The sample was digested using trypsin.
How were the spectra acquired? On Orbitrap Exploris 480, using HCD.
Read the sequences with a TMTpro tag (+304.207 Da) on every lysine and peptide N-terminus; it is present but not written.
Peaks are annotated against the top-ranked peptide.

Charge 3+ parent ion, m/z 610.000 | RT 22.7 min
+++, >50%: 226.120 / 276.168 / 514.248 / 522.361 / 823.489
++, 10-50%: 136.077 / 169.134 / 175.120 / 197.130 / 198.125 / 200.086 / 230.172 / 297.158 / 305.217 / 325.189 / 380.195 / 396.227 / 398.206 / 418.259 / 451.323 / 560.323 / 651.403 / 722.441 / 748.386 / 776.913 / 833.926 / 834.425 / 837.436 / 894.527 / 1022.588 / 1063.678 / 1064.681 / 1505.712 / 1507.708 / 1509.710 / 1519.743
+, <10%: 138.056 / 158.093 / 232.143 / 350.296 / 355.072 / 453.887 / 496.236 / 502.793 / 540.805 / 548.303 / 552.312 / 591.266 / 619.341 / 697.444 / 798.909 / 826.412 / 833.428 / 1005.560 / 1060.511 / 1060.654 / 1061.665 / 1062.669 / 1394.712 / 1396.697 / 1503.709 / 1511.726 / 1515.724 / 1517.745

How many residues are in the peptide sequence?
Number of residues: 10.

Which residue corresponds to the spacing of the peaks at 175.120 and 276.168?
The distance between the peaks is 101.048, which fits the residue mass of threonine (T), 101.048.

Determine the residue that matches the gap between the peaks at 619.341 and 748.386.
It works out to 129.045, which fits glutamate (E) (residue mass 129.043).

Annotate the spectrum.
175.120 (y1 +R); 276.168 (y2 +T); 540.805 (y6²⁺); 548.303 (b2 +EN); 619.341 (b3 +A); 748.386 (b4 +E); 776.913 (b8²⁺); 158.093 (y1-NH3); 305.217 (intact tag)

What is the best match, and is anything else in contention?
ENAEQEKDTR
Reliability: 99%

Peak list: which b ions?
b2, b3, b4 and b8.

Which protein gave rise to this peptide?
E3 ubiquitin-protein ligase MYCBP2 (Mycbp2, Q7TPH6), residues 3692 to 3701.